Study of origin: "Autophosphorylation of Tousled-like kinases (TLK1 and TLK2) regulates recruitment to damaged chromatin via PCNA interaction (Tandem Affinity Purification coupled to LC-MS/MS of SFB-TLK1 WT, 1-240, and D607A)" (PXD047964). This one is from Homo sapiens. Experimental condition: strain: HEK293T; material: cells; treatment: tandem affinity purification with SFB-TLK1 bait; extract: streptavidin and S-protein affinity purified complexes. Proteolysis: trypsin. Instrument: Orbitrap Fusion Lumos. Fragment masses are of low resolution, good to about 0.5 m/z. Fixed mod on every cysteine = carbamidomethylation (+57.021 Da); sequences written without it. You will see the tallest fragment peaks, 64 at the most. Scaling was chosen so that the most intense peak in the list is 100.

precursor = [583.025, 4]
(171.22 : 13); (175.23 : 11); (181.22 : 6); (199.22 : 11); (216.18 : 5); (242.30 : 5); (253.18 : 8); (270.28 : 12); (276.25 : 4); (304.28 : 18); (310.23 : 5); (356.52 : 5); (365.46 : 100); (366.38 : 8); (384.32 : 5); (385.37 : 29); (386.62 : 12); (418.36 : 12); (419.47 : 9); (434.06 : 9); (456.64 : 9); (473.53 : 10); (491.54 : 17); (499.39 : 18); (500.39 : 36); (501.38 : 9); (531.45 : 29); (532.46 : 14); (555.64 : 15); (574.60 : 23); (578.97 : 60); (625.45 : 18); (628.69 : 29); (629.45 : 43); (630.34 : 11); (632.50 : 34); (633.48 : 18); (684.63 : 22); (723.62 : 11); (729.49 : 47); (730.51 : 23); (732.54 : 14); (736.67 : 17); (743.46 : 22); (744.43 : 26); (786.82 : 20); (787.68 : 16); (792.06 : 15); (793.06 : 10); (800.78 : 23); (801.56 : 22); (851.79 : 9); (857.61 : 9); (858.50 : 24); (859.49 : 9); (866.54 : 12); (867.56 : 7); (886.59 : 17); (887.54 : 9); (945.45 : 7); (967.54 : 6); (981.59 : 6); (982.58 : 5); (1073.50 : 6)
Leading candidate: RIN(+0.98)N(+0.98)EDNSQFKDHPTLNER
Chance of being right: 0.85
Next best: RINN(+0.98)EDN(+0.98)SQFKDHPTLNER (prob. 0.05)
Modified residues: deamidation on N3 and deamidation on N4 | Molecular formula: C96H149N31O37 | Theoretical neutral mass: 2328.0731 Da | Matched intensity: 64% | Organism: Homo sapiens | Precursor neutral mass: 2328.071 Da | Order not fixed by the main ion series: R1-I2
Peak assignments for the first candidate: y1 = 175.23, a2 = 242.30, b2 = 270.28, y2 = 304.28, y6²⁺ = 365.46, b3 = 385.37, y3 = 418.36, y7²⁺ = 434.06, b8²⁺ = 473.53, y8²⁺ or y12³⁺ = 491.54, b4 = 500.39, b4+i = 501.38, y4 = 531.45, y9²⁺ = 555.64, precursor-H2O⁴⁺ = 578.97, b5 = 629.45, b5+i = 630.34, y5 = 632.50, y5+i = 633.48, b12-H2O²⁺ = 723.62, y6 = 729.49, y6+i = 730.51, b12²⁺ = 732.54, y12²⁺ = 736.67, b6 = 744.43, b13-H2O²⁺ = 792.06, b7 = 858.50, b7+i = 859.49, y7 = 866.54, y7+i = 867.56, b8 = 945.45, y8 = 981.59, y8+i = 982.58, b9 = 1073.50